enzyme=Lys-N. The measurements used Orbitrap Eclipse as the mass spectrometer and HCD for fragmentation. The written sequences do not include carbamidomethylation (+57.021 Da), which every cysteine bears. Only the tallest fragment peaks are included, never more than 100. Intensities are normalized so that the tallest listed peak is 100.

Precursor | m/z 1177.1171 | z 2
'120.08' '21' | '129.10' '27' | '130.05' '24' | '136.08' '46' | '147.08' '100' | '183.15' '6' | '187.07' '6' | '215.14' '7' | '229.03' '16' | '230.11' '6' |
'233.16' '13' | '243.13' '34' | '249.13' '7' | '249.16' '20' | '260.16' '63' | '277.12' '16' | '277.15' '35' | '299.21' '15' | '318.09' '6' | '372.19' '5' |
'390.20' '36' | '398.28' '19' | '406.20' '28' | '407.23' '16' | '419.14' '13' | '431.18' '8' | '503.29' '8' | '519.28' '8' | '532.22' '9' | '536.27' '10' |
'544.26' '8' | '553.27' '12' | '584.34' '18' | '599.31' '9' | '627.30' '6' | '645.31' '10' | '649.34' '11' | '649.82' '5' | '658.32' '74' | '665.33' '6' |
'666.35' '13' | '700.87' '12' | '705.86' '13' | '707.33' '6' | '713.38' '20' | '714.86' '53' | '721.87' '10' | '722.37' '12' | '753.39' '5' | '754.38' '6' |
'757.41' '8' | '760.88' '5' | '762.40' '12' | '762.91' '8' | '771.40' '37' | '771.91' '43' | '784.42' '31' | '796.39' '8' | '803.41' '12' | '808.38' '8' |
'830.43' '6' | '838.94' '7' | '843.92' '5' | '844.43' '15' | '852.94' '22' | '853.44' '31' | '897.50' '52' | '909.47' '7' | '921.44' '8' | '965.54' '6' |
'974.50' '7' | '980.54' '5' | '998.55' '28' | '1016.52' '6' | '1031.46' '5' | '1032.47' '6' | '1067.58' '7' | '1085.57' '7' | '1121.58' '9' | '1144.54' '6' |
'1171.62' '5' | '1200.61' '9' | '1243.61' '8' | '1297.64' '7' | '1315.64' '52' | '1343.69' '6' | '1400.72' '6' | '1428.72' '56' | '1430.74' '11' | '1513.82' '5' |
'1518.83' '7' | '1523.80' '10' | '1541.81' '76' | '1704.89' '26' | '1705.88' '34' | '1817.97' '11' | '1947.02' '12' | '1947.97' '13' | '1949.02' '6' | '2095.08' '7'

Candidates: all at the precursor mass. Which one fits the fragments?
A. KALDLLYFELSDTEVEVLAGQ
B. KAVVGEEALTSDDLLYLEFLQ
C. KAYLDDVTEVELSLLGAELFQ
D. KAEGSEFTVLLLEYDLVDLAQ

B

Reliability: 99%
Peak annotations: {"120.08": "imm(F)", "130.05": "y(1)-NH3", "136.08": "imm(Y)", "147.08": "y(1)", "187.07": "int. GE", "215.14": "int. LT", "243.13": "y(2)-NH3", "249.16": "int. LY-CO", "260.16": "y(2)", "277.12": "int. EF", "277.15": "int. LY", "299.21": "b(3)", "318.09": "int. SDD", "390.20": "y(3)-NH3", "398.28": "b(4)", "406.20": "int. YLE", "407.23": "y(3)", "419.14": "int. TSDD", "431.18": "int. SDDL", "503.29": "int. LEFL", "519.28": "int. LYLE", "536.27": "y(4)", "553.27": "int. YLEF", "584.34": "b(6)", "658.32": "b(13)++", "705.86": "b(14)-H2O++", "713.38": "b(7)", "714.86": "b(14)++", "762.40": "b(15)-H2O++", "771.40": "b(15)++", "771.91": "b(15)++ isotope", "784.42": "b(8)", "843.92": "b(16)-H2O++", "844.43": "b(16)-NH3++", "852.94": "b(16)++", "853.44": "b(16)++ isotope", "897.50": "b(9)", "909.47": "b(17)++", "980.54": "b(10)-H2O", "998.55": "b(10)", "1067.58": "b(11)-H2O", "1085.57": "b(11)", "1200.61": "b(12)", "1297.64": "b(13)-H2O", "1315.64": "b(13)", "1400.72": "a(14)", "1428.72": "b(14)", "1513.82": "a(15)", "1523.80": "b(15)-H2O", "1541.81": "b(15)", "1704.89": "b(16)", "1817.97": "b(17)", "1947.02": "b(18)"}